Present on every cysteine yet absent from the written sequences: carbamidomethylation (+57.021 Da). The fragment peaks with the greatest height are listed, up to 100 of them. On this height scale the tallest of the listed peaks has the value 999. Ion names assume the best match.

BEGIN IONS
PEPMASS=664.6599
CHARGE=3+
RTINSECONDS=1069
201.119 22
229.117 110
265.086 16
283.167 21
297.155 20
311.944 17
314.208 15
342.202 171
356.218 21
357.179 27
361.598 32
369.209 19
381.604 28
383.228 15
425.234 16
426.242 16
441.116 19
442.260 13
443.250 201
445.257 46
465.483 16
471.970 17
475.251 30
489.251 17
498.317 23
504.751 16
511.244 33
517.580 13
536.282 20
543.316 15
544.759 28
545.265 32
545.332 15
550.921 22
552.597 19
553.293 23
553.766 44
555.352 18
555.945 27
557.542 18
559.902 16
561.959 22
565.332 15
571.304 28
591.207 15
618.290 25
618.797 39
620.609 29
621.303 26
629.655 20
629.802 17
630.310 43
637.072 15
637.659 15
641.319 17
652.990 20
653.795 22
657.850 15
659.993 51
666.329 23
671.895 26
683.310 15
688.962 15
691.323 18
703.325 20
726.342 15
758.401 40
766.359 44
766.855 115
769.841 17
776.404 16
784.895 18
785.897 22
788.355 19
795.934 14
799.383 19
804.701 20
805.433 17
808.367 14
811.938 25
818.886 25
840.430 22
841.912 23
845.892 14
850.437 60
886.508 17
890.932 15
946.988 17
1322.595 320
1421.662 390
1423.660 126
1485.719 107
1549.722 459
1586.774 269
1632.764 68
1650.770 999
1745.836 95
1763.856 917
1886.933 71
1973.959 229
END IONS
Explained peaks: 489.251 -> y7^2, 553.766 -> y8^2, 618.290 -> y9^2, 1322.595 -> y10, 1421.662 -> y11, 1549.722 -> y12, 1650.770 -> y13, 1763.856 -> y14, 229.117 -> b2, 342.202 -> b3, 443.250 -> b4, 571.304 -> b5, 544.759 -> y8-H2O^2, 1485.719 -> y12-CH4SO, 766.359 -> y12-H2O^2, 766.855 -> y12-NH3^2, 1586.774 -> y13-CH4SO, 1632.764 -> y13-H2O, 1745.836 -> y14-H2O, 425.234 -> b4-H2O, 553.293 -> b5-H2O, 314.208 -> a3, 543.316 -> a5, 545.265 -> y8-H2O^2 isotope, 618.797 -> y9^2 isotope
Peptide matches:
1) DLLTQVSEEQEM[Oxidation]ELRR	0.99
PTMs: oxidation on M12; Mass error: -2.6 ppm; Cleavages seen: 8 of 15; Measured neutral mass: 1990.958 Da

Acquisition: The sample under study is from Saccharomyces cerevisiae. Sample conditions: strain: BY4741; material: isolated vacuoles; genotype: wild type; time: stationary phase. Proteins were digested with trypsin.